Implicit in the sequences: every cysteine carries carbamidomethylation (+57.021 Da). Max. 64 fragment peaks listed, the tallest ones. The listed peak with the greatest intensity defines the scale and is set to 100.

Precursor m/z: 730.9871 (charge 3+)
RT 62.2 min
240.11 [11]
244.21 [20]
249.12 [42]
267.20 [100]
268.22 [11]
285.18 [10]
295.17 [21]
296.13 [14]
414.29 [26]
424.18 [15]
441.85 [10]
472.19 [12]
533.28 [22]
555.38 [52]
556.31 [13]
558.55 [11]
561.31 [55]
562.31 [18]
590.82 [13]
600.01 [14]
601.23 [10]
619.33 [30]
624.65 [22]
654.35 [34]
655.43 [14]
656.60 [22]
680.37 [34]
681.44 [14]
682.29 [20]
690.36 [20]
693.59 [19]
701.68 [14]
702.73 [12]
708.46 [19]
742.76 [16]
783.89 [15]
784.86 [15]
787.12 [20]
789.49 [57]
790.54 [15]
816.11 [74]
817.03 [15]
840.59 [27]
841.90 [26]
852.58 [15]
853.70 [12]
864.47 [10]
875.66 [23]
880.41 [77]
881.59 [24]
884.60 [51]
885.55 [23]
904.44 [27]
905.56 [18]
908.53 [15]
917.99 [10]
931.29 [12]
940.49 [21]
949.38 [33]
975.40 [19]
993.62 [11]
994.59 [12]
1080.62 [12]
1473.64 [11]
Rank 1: FFEHFGDLSNADAVM[Oxidation]NNPK with a sodium ion in place of a proton (+21.982 Da) (unlocalised)
Probability correct: 0.90
Observed mass: 2189.939 Da
Annotated peaks: y2 at 244.21, a2 at 267.20, b2 at 295.17, b3 at 424.18, y4 at 472.19, a4 at 533.28, b4 at 561.31, b4 M+1 at 562.31, y11-H2O++ at 590.82, y11++ at 600.01, y5 at 619.33, y12++ at 656.60, a5 at 680.37, y18+++ at 682.29, b5-H2O at 690.36, b12++ at 701.68, b5 at 708.46, y14++ at 742.76, b14++ at 787.12, y7 at 789.49, y7 M+1 at 790.54, y15++ at 816.11, b7 at 880.41, b7 M+1 at 881.59, y16++ at 884.60, y17++ at 949.38, b8-H2O at 975.40, b8 at 993.62, b9 at 1080.62, b13 at 1473.64

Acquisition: In terms of species, the sample is from Ovis aries. The sample: strain: Ile-de-France; material: granulosa cells from preovulatory follicles; fraction: gel band 4. The sample was digested using trypsin. These spectra were measured on LTQ Orbitrap Velos. The fragment scans are low resolution (about ±0.5 m/z).